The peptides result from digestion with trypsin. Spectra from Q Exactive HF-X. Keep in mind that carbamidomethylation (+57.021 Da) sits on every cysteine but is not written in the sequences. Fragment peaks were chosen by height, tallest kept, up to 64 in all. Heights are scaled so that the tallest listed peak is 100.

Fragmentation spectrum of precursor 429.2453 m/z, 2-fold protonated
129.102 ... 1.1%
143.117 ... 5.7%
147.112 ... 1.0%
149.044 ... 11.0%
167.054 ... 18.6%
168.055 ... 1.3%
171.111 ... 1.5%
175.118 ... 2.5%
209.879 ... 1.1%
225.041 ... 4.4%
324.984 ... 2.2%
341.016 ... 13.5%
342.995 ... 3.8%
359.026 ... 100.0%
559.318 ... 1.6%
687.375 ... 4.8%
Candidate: GIGAAIAER 90%
Mods: none; Chemical formula: C36H64N12O12; Monoisotopic mass: 856.4767 Da; Precursor error: -0.7 ppm; Intensity explained: 9%; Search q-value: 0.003
Assigned peaks:
129.102 ... 1.1% = ?
143.117 ... 5.7% = a2
147.112 ... 1.0% = ?
149.044 ... 11.0% = ?
167.054 ... 18.6% = ?
168.055 ... 1.3% = ?
171.111 ... 1.5% = b2
175.118 ... 2.5% = y1
209.879 ... 1.1% = ?
225.041 ... 4.4% = ?
324.984 ... 2.2% = ?
341.016 ... 13.5% = ?
342.995 ... 3.8% = ?
359.026 ... 100.0% = ?
559.318 ... 1.6% = y5
687.375 ... 4.8% = y7